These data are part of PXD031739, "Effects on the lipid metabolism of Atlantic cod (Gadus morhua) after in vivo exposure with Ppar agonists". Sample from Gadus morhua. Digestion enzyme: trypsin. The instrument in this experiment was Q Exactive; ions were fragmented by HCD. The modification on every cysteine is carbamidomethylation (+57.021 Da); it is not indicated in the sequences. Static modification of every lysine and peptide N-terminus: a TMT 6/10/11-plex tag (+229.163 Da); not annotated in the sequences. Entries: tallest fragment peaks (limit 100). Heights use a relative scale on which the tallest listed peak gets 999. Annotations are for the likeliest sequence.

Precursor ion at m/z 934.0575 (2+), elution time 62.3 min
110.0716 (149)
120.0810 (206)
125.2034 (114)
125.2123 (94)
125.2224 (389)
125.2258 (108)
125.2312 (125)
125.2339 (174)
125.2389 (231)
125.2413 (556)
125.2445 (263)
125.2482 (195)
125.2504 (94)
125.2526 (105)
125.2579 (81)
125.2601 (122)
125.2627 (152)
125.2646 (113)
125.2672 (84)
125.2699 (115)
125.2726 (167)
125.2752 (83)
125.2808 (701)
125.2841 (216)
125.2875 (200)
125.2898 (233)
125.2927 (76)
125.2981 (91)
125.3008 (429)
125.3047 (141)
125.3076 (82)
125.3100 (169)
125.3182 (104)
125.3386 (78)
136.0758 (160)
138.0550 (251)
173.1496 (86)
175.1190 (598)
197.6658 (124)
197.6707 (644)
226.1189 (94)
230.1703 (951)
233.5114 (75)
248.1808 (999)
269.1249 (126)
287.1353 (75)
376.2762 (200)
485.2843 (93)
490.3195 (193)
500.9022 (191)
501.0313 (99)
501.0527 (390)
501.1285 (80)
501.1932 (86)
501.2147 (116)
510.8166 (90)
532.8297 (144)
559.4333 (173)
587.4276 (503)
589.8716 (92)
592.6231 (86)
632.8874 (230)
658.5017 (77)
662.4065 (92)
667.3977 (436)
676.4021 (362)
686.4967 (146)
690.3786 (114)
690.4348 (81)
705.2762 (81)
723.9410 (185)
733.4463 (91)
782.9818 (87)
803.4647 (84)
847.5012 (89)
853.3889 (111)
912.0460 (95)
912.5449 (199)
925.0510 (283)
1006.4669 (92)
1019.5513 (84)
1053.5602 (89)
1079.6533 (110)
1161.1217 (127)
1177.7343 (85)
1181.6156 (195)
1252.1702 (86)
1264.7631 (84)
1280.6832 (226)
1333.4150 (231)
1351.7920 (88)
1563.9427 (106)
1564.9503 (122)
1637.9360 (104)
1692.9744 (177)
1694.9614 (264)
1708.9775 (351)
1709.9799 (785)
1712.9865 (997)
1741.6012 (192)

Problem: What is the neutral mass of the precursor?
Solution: In daltons, 1866.100, from (m/z − 1.00728) × 2.

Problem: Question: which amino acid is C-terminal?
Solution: R, that is, arginine.

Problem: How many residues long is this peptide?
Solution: 12 amino acid residues.

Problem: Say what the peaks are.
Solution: 136.08: imm. Y; 175.12: y1; 230.17: whole tag; 287.14: y2-NH3; 559.43: a1; 587.43: b1; 632.89: b7²⁺; 658.50: a2; 667.40: b8-H2O²⁺; 676.40: b8²⁺; 686.50: b2; 690.38: y6; 723.94: b9-H2O²⁺; 803.46: y7; 925.05: parent-H2O²⁺; 1177.73: b6; 1181.62: y10; 1264.76: b7; 1280.68: y11; 1351.79: b8; 1563.94: b10; 1564.95: b10 isotope

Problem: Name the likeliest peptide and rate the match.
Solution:
1. KVYNTLSSLVER 0.99

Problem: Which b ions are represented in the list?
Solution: b1, b2, b6, b7, b8 and b10.